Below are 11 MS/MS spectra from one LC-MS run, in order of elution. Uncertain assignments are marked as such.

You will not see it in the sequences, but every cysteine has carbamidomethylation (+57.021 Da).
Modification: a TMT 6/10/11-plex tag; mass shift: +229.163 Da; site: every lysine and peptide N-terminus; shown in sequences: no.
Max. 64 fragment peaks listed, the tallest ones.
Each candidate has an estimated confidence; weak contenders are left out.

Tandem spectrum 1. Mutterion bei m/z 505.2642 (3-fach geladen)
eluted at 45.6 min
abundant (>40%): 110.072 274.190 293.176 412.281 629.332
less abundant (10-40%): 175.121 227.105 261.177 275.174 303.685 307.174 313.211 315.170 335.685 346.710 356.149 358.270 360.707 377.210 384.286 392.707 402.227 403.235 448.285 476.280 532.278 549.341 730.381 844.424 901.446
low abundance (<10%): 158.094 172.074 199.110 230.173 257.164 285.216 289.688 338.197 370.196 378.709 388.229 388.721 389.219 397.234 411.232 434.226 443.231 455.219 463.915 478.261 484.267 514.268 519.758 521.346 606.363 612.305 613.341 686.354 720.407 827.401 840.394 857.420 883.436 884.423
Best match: M(ox)VHGNTPEEVR
P(correct): 99%
Theoretical neutral mass: 1512.7558 Da | Precursor error: +9.9 ppm | Share of listed intensity explained: 68% | Backbone bonds with an ion: 10 of 10 | Protein: NADPH-dependent FMN reductase (Dhaf_2588, B8FVA6)
Peaks accounted for:
110.072	imm(H)
158.094	y1-NH3
172.074	GN internal
175.121	y1
199.110	TP internal
227.105	PE internal
230.173	cleaved tag
257.164	y2-NH3
274.190	y2
307.174	b3(2+)
315.170	y5(2+)
335.685	b4(2+)
356.149	PEE internal
377.210	b1
392.707	b5(2+)
403.235	y3
412.281	b2-CH4SO
434.226	b6-H2O(2+)
443.231	b6(2+)
448.285	a2
455.219	PEEV internal
476.280	b2
514.268	y4-H2O
519.758	y9(2+)
532.278	y4
549.341	b3-CH4SO
606.363	b4-CH4SO
612.305	y5-NH3
613.341	b3
629.332	y5
720.407	b5-CH4SO
730.381	y6
827.401	y7-NH3
844.424	y7
883.436	y8-H2O
884.423	y8-NH3
901.446	y8

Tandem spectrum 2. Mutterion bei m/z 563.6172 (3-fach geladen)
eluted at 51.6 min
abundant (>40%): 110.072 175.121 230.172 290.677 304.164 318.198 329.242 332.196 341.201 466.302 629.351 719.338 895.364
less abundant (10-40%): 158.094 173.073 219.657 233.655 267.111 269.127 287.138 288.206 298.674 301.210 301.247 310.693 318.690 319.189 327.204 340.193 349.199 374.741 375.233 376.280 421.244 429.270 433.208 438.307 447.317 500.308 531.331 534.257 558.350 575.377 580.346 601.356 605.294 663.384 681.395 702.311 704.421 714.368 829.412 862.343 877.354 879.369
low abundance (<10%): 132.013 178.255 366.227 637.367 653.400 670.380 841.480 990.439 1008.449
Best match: unidentified

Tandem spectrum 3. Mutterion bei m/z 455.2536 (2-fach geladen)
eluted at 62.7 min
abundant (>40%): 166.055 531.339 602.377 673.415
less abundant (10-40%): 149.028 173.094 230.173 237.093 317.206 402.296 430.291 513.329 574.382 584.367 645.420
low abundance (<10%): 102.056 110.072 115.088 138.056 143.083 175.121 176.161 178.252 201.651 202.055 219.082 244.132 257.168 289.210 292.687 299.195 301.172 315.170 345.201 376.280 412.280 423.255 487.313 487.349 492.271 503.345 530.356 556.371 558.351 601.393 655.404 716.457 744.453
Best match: SITAAAM(ox)
P(correct): 99%
Theoretical neutral mass: 908.4840 Da | Precursor error: +9.5 ppm | Share of listed intensity explained: 89% | Backbone bonds with an ion: 6 of 6 | Protein: CO dehydrogenase/acetyl-CoA synthase delta subunit, TIM barrel (Dhaf_2793, B8FX98)
Peaks accounted for:
102.056	y1-CH4SO
115.088	AA-CO internal
143.083	AA internal
166.055	y1
173.094	y2-CH4SO
219.082	y2-H2O
230.173	cleaved tag
237.093	y2
244.132	y3-CH4SO
289.210	a1
315.170	y4-CH4SO
317.206	b1
402.296	a2
412.280	b2-H2O
423.255	p-CH4SO(2+)
430.291	b2
503.345	a3
513.329	b3-H2O
531.339	b3
574.382	a4
584.367	b4-H2O
602.377	b4
645.420	a5
655.404	b5-H2O
673.415	b5
716.457	a6
744.453	b6

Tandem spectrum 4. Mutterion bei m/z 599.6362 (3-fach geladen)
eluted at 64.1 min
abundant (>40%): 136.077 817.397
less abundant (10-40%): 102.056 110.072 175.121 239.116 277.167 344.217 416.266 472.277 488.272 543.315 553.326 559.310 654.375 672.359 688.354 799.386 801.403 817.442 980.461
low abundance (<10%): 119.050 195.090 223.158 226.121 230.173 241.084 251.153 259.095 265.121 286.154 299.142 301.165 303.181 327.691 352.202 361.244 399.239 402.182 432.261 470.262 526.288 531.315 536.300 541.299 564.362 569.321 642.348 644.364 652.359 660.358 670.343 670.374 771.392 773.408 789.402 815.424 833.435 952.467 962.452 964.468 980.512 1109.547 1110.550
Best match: not identified

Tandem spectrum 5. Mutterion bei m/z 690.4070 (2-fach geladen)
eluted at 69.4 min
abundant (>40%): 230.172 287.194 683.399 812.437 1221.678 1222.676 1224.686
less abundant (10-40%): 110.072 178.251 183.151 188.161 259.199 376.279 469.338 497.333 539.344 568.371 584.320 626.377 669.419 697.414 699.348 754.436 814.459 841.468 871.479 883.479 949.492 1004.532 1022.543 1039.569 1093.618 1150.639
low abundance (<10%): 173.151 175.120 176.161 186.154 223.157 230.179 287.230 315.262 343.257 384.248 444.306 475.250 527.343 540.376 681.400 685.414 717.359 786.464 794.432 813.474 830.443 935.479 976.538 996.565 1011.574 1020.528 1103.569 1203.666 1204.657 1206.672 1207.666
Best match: GPIAQ(deam)GSYK
P(correct): 99%
Theoretical neutral mass: 1378.7862 Da | Precursor error: +9.6 ppm | Share of listed intensity explained: 53% | Backbone bonds with an ion: 8 of 8 | Protein: Major membrane immunogen, membrane-anchored lipoprotein (Dhaf_1503, B8FP30)
Peaks accounted for:
230.172	cleaved tag
259.199	a1
287.194	b1
376.279	y1
384.248	b2
469.338	a3
497.333	b3
539.344	y2
540.376	a4
568.371	b4
626.377	y3
669.419	a5
681.400	p-H2O(2+)
683.399	y4
697.414	b5
754.436	b6
794.432	y5-H2O
812.437	y5
813.474	a7
841.468	b7
883.479	y6
976.538	a8
996.565	y7
1004.532	b8
1093.618	y8

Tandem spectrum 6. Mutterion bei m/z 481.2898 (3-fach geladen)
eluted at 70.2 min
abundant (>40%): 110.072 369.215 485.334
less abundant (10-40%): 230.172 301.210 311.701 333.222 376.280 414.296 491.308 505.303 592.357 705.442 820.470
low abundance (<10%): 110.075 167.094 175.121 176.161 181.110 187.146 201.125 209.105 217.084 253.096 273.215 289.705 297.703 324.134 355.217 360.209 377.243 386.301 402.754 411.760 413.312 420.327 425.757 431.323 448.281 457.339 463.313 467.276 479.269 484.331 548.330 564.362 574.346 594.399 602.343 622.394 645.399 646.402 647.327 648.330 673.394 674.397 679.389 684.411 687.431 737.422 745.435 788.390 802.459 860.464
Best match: ALAHDLTDK
P(correct): 99%
Theoretical neutral mass: 1440.8342 Da | Precursor error: +9.2 ppm | Share of listed intensity explained: 82% | Backbone bonds with an ion: 8 of 8 | Protein: pPIWI-RE three-gene island domain-containing protein (Dhaf_0646, B8FVS5)
Peaks accounted for:
110.072	imm(H)
181.110	AH-CO internal
209.105	AH internal
217.084	TD internal
230.172	cleaved tag
253.096	HD internal
273.215	a1
301.210	b1
311.701	b4(2+)
324.134	AHD internal
360.209	b5-H2O(2+)
369.215	b5(2+)
376.280	y1
386.301	a2
414.296	b2
425.757	b6(2+)
457.339	a3
467.276	b7-H2O(2+)
479.269	y6(2+)
485.334	b3
491.308	y2
574.346	y3-H2O
592.357	y3
594.399	a4
622.394	b4
687.431	y4-H2O
705.442	y4
737.422	b5
802.459	y5-H2O
820.470	y5

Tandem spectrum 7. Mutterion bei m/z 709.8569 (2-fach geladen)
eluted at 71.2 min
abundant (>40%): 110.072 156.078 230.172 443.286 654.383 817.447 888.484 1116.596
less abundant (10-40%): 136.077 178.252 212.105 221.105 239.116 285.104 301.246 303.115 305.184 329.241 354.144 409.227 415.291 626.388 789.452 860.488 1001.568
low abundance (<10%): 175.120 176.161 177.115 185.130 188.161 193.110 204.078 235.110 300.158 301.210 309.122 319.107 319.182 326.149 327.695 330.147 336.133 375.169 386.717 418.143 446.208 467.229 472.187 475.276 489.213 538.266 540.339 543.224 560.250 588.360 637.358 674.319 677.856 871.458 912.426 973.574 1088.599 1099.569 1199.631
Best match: VNPNYALDM(ox)H
P(correct): 99%
Theoretical neutral mass: 1417.6863 Da | Precursor error: +9.1 ppm | Share of listed intensity explained: 87% | Backbone bonds with an ion: 9 of 9 | Protein: Phosphate propanoyltransferase (Dhaf_4034, B8FT28)
Peaks accounted for:
110.072	imm(H)
136.077	imm(Y)
156.078	y1
185.130	AL internal
212.105	NP internal
230.172	cleaved tag
235.110	YA internal
239.116	y2-CH4SO
285.104	y2-H2O
300.158	ALD internal
301.246	a1
303.115	y2
326.149	NPN internal
329.241	b1
354.144	y3-CH4SO
375.169	PNY internal
415.291	a2
418.143	y3
443.286	b2
446.208	PNYA internal
467.229	y4-CH4SO
489.213	NPNY internal
538.266	y5-CH4SO
540.339	b3
626.388	a4
637.358	b4-NH3
654.383	b4
674.319	PNYALD internal
677.856	p-CH4SO(2+)
789.452	a5
817.447	b5
860.488	a6
871.458	b6-NH3
888.484	b6
912.426	y8-CH4SO
973.574	a7
1001.568	b7
1088.599	a8
1099.569	b8-NH3
1116.596	b8
1199.631	b9-CH4SO

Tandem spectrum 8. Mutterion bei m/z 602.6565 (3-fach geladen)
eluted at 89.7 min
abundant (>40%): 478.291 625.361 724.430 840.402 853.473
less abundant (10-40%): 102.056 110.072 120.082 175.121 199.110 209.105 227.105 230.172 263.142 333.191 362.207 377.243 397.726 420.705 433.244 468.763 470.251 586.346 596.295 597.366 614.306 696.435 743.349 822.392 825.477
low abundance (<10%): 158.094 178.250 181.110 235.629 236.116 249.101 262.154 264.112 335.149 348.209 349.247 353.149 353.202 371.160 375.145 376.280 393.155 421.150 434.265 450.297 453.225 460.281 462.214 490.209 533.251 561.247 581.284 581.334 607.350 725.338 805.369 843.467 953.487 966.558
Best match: unidentified

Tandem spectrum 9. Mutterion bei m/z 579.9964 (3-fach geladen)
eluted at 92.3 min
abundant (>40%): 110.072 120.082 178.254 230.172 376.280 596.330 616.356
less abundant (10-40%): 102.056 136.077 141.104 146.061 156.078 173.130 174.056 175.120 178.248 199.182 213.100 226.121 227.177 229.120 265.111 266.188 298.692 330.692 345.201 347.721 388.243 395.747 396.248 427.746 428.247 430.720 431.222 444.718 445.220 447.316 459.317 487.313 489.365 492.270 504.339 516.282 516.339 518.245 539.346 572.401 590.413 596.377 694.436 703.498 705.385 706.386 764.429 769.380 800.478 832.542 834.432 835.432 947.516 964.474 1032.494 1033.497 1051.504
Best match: DFSW(kyn)HEITLK
P(correct): 90%
Theoretical neutral mass: 1736.9503 Da | Precursor error: +9.8 ppm | Share of listed intensity explained: 36% | Backbone bonds with an ion: 8 of 9 | Protein: Peptidase C26 (Dhaf_1349, B8G287)
Peaks accounted for:
102.056	imm(E)
110.072	imm(H)
120.082	imm(F)
230.172	cleaved tag
345.201	b1
376.280	y1
444.718	b5-H2O(2+)
489.365	y2
492.270	b2
518.245	b6(2+)
572.401	y3-H2O
590.413	y3
703.498	y4
769.380	b4
832.542	y5

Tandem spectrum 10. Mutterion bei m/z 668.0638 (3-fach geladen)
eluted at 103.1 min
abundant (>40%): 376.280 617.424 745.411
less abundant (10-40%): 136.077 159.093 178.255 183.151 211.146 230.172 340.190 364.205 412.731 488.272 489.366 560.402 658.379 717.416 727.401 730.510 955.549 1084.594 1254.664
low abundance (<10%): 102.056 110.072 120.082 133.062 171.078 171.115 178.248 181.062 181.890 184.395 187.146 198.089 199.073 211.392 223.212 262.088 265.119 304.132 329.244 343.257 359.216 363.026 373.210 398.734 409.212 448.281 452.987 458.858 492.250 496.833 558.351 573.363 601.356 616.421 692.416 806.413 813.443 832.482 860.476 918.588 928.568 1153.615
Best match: GSNLGSPLESTIGALK
P(correct): 99%
Theoretical neutral mass: 2001.1512 Da | Precursor error: +9.2 ppm | Share of listed intensity explained: 70% | Backbone bonds with an ion: 11 of 15 | Protein: CoA-substrate-specific enzyme activase (Dhaf_2933, B8FYN3)
Peaks accounted for:
102.056	imm(E)
171.115	LG internal
183.151	PL-CO internal
211.146	PL internal
230.172	cleaved tag
340.190	PLE internal
376.280	y1
488.272	b3
489.366	y2
560.402	y3
573.363	a4
601.356	b4
617.424	y4
658.379	b5
692.416	y12-H2O(2+)
717.416	a6
727.401	b6-H2O
730.510	y5
745.411	b6
918.588	y7
955.549	b8
1084.594	b9
1153.615	b10-H2O
1254.664	b11-H2O

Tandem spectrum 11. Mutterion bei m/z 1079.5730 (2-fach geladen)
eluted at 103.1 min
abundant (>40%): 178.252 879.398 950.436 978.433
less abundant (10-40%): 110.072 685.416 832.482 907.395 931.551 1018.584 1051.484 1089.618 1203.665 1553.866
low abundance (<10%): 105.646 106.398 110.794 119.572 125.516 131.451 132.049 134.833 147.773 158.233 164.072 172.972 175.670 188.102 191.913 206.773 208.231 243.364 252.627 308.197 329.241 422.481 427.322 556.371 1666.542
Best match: VQVEFVSANPTGLLHM(ox)GN
P(correct): 80%
Alternative assignments: VQVEFVSANPTGLLH(ox)MGN (5%); other (15%)
Protein: Arginine--tRNA ligase (argS, B8FZ89)
Peaks accounted for under the best match:
110.072	imm(H)
329.241	b1
556.371	b3
685.416	b4
832.482	b5
931.551	b6
1018.584	b7
1089.618	b8
1203.665	b9
1553.866	b13-H2O

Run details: Derived from Desulfitobacterium hafniense DCB-2. Recorded for this sample: strain: DCB-2; material: cells; extract: OFF-Gel peptide fraction; fraction: 05. Cleaved with trypsin. Recorded with HCD fragmentation (instrument: Orbitrap Fusion Lumos).